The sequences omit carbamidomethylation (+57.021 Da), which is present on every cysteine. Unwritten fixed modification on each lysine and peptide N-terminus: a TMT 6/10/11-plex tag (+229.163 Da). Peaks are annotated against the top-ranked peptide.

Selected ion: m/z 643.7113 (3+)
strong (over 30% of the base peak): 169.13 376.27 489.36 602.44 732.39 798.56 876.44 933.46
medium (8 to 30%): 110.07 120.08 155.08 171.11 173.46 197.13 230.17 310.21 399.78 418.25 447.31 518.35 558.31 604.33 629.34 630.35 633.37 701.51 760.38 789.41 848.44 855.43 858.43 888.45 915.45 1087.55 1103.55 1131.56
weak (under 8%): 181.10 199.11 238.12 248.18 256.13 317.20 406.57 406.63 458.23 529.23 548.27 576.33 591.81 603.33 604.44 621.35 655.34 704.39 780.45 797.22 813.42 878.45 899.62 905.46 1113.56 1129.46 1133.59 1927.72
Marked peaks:
GP internal	155.08
PV-CO internal	169.13
PT-CO internal	171.11
PT-H2O internal	181.10
PV internal	197.13
PT internal	199.11
whole tag	230.17
GPT-H2O internal	238.12
GPT internal	256.13
PVL internal	310.21
b1	317.20
y1	376.27
y5 2+	399.78
b2	418.25
y2	489.36
a3	576.33
y3	602.44
b3	604.33
y4	701.51
a4	704.39
b4	732.39
b5	789.41
y5	798.56
a6	848.44
b6-H2O	858.43
b6	876.44
a7	905.46
b7-H2O	915.45
b7	933.46
b9-H2O	1113.56
b9	1131.56
Possible identities: {"STWQGSGPTPVLIK": 0.99}
Chemical formula: C83[13C]8H147N19[15N]2O24; Explained intensity: 76%; Backbone bonds with an ion: 12 of 13; Neutral mass: 1928.112 Da; Order not shown by the fragments: P8-T9

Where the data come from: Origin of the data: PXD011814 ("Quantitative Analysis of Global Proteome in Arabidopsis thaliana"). The sample is from Arabidopsis thaliana. Liquid nitrogen grinding, urea lysis, TCA precipitation, trypsin digestion, TMT 6-plex labelling, high pH RP-HPLC into 18 fractions, nanoLC-MS/MS on Q Exactive with EASY-nLC 1000. Sample conditions: material: seedling. Protein cleavage by trypsin. Instrument: Q Exactive (fragmentation by HCD).